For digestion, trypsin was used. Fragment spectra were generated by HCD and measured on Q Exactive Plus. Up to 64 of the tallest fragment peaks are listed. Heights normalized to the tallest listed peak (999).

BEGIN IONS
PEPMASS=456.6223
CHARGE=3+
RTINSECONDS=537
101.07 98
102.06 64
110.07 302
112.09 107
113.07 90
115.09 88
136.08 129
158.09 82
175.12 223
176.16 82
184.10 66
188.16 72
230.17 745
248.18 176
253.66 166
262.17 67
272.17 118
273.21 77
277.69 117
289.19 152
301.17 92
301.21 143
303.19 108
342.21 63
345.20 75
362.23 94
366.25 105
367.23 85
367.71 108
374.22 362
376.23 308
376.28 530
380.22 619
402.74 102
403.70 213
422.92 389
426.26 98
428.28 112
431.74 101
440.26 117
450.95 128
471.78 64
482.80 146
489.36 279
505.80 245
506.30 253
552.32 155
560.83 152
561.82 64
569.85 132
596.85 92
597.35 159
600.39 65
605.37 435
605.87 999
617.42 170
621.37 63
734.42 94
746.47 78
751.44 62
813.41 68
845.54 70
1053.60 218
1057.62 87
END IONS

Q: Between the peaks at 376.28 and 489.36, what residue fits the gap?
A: Between the peaks lies a gap of 113.08, matching leucine or isoleucine (L/I), for which the residue mass is 113.08.

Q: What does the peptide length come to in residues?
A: The peptide is 7 residues long.

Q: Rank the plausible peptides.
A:
1. [TMT6plex]-HRVEQLK[TMT6plex] (0.99)

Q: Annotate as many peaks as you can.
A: Imm-Q 101.07, Imm-E 102.06, Imm-H 110.07, Imm-R-NH3 112.09, cleaved tag 230.17, b(2)-NH3^2 253.66, b(2)^2 262.17, b(3)-NH3^2 303.19, b(1) 367.23, b(4)-NH3^2 367.71, b(4)^2 376.23, y(1) 376.28, b(5)-NH3^2 431.74, b(5)^2 440.26, parent-NH3^3 450.95, y(2) 489.36, b(2)-NH3 506.30, y(3)-NH3 600.39, b(3)-NH3 605.37, y(3) 617.42, b(4)-NH3 734.42, y(4) 746.47, b(4) 751.44, y(5) 845.54

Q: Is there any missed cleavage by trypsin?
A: Yes, 1; the enzyme did not cut after R2.

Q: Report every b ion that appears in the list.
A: b1, b2, b4 and b5.

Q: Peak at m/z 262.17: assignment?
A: The ion at m/z 262.17 is b(2)^2, corresponding to the first 2 residues (HR), charge 2+.

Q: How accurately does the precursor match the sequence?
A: Against the calculated m/z of 456.6223, the error is 0.0 ppm.